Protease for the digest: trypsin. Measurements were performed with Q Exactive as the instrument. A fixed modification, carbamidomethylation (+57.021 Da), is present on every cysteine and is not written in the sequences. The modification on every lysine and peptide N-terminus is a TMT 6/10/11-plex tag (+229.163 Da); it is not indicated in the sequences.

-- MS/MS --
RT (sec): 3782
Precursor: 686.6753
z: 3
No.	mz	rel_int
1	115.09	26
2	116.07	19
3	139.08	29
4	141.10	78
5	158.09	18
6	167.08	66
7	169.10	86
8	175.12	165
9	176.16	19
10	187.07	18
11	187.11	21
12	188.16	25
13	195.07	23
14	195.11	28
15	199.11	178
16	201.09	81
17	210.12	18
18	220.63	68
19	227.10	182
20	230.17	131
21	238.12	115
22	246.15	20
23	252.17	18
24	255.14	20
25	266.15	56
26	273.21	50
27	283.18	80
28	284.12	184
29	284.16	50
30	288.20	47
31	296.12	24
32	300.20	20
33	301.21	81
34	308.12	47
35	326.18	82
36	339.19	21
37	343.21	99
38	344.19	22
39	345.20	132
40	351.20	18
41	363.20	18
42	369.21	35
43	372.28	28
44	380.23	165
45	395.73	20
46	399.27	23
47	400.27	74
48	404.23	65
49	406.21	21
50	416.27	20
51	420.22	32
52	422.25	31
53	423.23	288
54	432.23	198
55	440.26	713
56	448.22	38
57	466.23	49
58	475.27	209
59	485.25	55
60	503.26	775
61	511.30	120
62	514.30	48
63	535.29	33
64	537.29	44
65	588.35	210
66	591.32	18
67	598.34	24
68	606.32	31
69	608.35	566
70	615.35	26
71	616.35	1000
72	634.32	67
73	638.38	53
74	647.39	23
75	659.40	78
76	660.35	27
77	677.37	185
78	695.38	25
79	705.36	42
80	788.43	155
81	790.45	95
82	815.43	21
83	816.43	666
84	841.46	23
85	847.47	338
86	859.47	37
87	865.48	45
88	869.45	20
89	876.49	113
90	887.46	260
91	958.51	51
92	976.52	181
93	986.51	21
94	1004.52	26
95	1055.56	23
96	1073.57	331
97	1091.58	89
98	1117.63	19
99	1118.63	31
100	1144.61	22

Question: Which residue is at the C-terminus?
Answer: R, arginine.

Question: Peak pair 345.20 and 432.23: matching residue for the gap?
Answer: Peak-to-peak difference 87.03; matches serine (S), residue mass 87.03.

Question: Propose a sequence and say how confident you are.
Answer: DSALAEAPEGLS[Phospho]PAPPAR [almost certain]

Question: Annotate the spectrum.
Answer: 616.35 is b4; 503.26 is b3; 440.26 is y4; 816.43 is b6; 608.35 is y6; 847.47 is y9-98; 1073.57 is y11-98; 423.23 is y4-17; 887.46 is b7; 588.35 is a4; 475.27 is a3; 432.23 is b2; 677.37 is y7-98; 284.12 is PEG internal; 227.10 is PE internal; 976.52 is y10-98; 199.11 is PE-28 internal; 175.12 is y1; 788.43 is a6; 345.20 is b1; 230.17 is whole tag; 511.30 is y5; 343.21 is y3; 790.45 is y8-98; 169.10 is AP internal; 326.18 is y3-17; 201.09 is AE internal; 141.10 is AP-28 internal; 220.63 is y4(2+); 404.23 is a2; 266.15 is PAP internal; 485.25 is b3-18; 859.47 is a7; 422.25 is y4-18; 195.11 is PP internal; 598.34 is b4-18; 1144.61 is y12-98; 339.19 is y7-98(2+); 869.45 is b7-18; 395.73 is y8-98(2+); 246.15 is y2; 363.20 is PAPP internal; 591.32 is y6-17; 158.09 is y1-17; 187.07 is EG internal

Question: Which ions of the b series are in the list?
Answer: b1, b2, b3, b4, b6 and b7.

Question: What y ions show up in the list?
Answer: y1, y2, y3, y4, y5 and y6.

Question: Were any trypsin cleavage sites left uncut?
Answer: No missed cleavages.

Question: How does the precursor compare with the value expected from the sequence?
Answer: With a calculated m/z of 686.6751, the error comes to +0.4 ppm.